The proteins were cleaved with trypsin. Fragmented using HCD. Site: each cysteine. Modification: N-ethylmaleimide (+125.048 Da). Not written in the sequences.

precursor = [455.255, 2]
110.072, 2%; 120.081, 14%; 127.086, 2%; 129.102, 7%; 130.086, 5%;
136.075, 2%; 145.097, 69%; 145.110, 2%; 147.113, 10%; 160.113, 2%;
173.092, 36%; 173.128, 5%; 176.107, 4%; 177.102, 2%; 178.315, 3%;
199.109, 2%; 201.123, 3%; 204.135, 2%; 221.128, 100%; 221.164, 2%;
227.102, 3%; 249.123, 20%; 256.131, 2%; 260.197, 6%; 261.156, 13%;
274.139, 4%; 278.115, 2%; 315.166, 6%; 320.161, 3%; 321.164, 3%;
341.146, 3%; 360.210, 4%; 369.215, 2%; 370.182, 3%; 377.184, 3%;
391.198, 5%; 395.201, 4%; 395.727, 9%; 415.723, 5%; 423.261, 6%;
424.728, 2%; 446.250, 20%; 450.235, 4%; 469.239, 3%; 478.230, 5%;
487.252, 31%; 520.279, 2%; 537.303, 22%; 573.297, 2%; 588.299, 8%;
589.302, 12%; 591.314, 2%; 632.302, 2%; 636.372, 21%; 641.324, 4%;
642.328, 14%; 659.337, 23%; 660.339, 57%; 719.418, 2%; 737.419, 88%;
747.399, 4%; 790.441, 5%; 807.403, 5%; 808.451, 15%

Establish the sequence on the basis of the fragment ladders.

Taking the precursor at m/z 455.255 with its charge of 2+, we get a neutral mass of 908.495 Da.

Stepping through the y ions from the C-terminus, beginning from water plus a proton (19.018):
y1 147.113: +128.095 = K
y2 260.197: +113.084 = L/I
y3 423.261: +163.064 = Y
y4 537.303: +114.042 = N
y5 636.372: +99.069 = V
y6 737.419: +101.047 = T
y7 808.451: +71.032 = A
Remainder from the last y ion to MH+: 101.05 = T

With a proton (1.007) as the starting point, the b ladder from the N-terminus reads:
b2 173.092: +172.085 = possibly A + T (order not shown)
b3 274.139: +101.047 = T
b5 487.252: +213.113 = possibly G + R, or N + V (order not shown)
What is left from the last b ion to MH+ less water: 404.24 = a gap that this step does not resolve

matched_peptide = TATVNYLK; calculated_mass = 908.497 Da. Caveat: nothing in these steps tells L from I.

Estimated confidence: 0.99
Assignments:
y1 +K	147.113
y2 +L	260.197
y3 +Y	423.261
y4 +N	537.303
y5 +V	636.372
y6 +T	737.419
y6^2+	369.215
y7 +A	808.451
b2 +TA	173.092
b3 +T	274.139
b5 +VN	487.252
y1-18	129.102
y1-17	130.086
y4-17	520.279
y6-18^2+	360.210
y7-18	790.441
y7-18^2+	395.727
b3-18	256.131
b5-18	469.239
b6-18	632.302
a2	145.097
precursor-18^2+	446.250
internal TV-28	173.128
internal TV	201.123
internal NY	278.115
internal TVN	315.166
internal VNY	377.184
internal NYL	391.198
internal TVNY	478.230
imm(Y)	136.075